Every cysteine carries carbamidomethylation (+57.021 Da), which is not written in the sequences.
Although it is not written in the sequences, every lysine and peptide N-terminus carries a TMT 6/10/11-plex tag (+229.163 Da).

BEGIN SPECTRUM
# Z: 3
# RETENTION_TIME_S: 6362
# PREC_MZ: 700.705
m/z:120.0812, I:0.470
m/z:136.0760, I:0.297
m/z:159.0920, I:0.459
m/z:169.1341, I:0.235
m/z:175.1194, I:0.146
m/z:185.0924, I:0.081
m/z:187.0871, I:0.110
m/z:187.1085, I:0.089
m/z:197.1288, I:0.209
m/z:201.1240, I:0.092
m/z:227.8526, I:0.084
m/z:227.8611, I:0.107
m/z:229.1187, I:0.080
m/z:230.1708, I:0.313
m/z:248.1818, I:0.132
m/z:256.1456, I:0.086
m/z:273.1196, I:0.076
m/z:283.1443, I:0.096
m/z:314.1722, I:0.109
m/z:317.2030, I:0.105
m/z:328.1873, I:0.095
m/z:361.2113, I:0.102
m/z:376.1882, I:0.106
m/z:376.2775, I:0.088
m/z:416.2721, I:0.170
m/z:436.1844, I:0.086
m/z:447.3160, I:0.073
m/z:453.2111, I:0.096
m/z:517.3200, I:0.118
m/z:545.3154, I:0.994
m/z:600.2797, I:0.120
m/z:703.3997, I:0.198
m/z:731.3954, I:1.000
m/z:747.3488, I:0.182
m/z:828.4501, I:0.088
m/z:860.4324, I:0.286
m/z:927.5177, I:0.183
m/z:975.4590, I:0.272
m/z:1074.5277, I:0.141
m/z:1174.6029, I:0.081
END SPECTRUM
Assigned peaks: 453.21 y3 +YRD; 600.28 y4 +F; 747.35 y5 +F; 860.43 y6 +L; 975.46 y7 +D; 1074.53 y8 +V; 317.20 b1 +S; 416.27 b2 +V; 545.32 b3 +E; 731.40 b4 +W; 828.45 b5 +P; 927.52 b6 +V; 273.12 y2-NH3; 436.18 y3-NH3; 517.32 a3; 703.40 a4; 169.13 int. PV-CO; 197.13 int. PV; 201.12 int. VE-CO; 229.12 int. VE; 314.17 int. VVD; 328.19 int. VDL; 376.19 int. DLF; 120.08 immonium F; 136.08 immonium Y; 159.09 immonium W; 230.17 intact tag
Putative peptide: SVEWPVVVDLFFYRD [confident]
Modified residues: only the fixed ones | Elemental formula: C99[13C]4H147N20[15N]O26 | Calculated mass: 2099.0931 Da | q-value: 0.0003 | Peptide ends: one end was not made by the enzyme

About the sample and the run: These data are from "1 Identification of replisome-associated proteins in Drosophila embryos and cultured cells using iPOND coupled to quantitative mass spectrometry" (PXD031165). Sample species: Drosophila melanogaster. Experimental condition: extract: iPOND streptavidin pull-down of EdU-labelled nascent chromatin; multiplexed conditions: EdU pulse and thymidine chase replicates. Digestion of the proteins employed trypsin. Precursor fragmentation: HCD.